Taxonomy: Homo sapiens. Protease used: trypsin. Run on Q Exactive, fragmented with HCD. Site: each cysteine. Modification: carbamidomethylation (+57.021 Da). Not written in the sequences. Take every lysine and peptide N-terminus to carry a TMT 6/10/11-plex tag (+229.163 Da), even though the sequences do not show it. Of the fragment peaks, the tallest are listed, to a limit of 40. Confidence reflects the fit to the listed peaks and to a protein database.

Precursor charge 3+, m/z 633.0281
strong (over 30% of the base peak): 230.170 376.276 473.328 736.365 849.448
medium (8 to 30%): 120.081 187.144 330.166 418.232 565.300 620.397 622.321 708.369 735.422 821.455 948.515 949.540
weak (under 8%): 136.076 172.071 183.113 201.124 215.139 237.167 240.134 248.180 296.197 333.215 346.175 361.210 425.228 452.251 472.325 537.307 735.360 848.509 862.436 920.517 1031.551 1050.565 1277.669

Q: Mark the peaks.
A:
376.276: y1
473.328: y2
237.167: y2^2
620.397: y3
735.422: y4
848.509: y5
361.210: b1
418.232: b2
565.300: b3
622.321: b4
736.365: b5
849.448: b6
948.515: b7
1277.669: b10
1031.551: b8-H2O
333.215: a1
537.307: a3
708.369: a5
821.455: a6
920.517: a7
172.071: int. GN
183.113: int. VT-H2O
187.144: int. TL-CO
201.124: int. VT
215.139: int. TL
330.166: int. TLD
120.081: imm(F)
230.170: cleaved tag

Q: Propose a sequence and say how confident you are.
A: MGFGNLVTLDFPK
Certainty: 0.99

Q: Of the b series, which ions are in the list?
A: b1, b2, b3, b4, b5, b6, b7 and b10.

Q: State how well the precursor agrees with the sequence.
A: The mass error is +2.1 ppm, as the calculated m/z is 633.0268.

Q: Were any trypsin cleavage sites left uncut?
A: There are none.